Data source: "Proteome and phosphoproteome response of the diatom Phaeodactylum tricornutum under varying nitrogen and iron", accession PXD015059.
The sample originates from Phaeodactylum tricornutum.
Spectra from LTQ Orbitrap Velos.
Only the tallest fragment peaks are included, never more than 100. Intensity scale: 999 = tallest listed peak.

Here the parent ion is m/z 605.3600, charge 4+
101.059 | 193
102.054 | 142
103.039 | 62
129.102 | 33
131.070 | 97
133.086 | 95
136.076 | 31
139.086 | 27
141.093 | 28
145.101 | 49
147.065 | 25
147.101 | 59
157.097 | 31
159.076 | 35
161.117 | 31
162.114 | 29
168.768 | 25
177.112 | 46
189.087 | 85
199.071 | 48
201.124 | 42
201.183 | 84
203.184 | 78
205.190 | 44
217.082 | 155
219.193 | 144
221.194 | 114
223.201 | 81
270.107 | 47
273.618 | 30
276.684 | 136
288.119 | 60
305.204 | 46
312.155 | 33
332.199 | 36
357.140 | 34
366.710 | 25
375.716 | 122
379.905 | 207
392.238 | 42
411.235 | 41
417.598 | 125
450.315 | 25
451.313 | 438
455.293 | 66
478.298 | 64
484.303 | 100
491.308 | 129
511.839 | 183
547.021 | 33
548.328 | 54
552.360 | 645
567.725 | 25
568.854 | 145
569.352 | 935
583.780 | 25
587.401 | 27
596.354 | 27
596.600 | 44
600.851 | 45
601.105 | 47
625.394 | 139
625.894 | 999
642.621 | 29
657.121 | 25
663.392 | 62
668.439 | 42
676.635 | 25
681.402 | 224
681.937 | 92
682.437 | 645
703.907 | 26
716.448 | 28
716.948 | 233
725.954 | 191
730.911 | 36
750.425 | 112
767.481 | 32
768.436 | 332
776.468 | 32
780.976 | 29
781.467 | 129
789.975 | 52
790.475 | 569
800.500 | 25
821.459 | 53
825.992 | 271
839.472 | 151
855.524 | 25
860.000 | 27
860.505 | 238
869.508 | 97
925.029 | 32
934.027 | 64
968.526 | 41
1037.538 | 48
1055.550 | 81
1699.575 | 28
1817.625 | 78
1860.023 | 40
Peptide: [iTRAQ8plex]-SVVK[iTRAQ8plex]DLISEASETK[iTRAQ8plex]
Probability: 0.99
Modified residues: an iTRAQ 8-plex tag on the N-terminus, an iTRAQ 8-plex tag on K4 and an iTRAQ 8-plex tag on K14
Formula: C85[13C]21H184N25[15N]3O34
Bonds covered: 12 of 13
Order not shown by the fragments: V3-K4
What each peak is:
| m/z | ion |
|---|---|
| 451.313 | y1 |
| 552.360 | y2 |
| 276.684 | y2++ |
| 681.402 | y3 |
| 768.436 | y4 |
| 839.472 | y5 |
| 1055.550 | y7 |
| 392.238 | b1 |
| 491.308 | b2 |
| 511.839 | b4++ |
| 569.352 | b5++ |
| 625.894 | b6++ |
| 682.437 | b7++ |
| 725.954 | b8++ |
| 790.475 | b9++ |
| 825.992 | b10++ |
| 869.508 | b11++ |
| 934.027 | b12++ |
| 663.392 | y3-H2O |
| 332.199 | y3-H2O++ |
| 750.425 | y4-H2O |
| 375.716 | y4-H2O++ |
| 821.459 | y5-H2O |
| 411.235 | y5-H2O++ |
| 1037.538 | y7-H2O |
| 716.948 | b8-H2O++ |
| 781.467 | b9-H2O++ |
| 860.505 | b11-H2O++ |
| 925.029 | b12-H2O++ |
| 600.851 | p-H2O++++ |
| 601.105 | p-NH3++++ |
| 159.076 | internal AS |
| 189.087 | internal SE-CO |
| 199.071 | internal SE-H2O |
| 201.124 | internal IS |
| 217.082 | internal SE |
| 270.107 | internal SEA-H2O |
| 288.119 | internal SEA |
| 548.328 | internal K[iTRAQ8plex]D |
| 102.054 | imm(E) |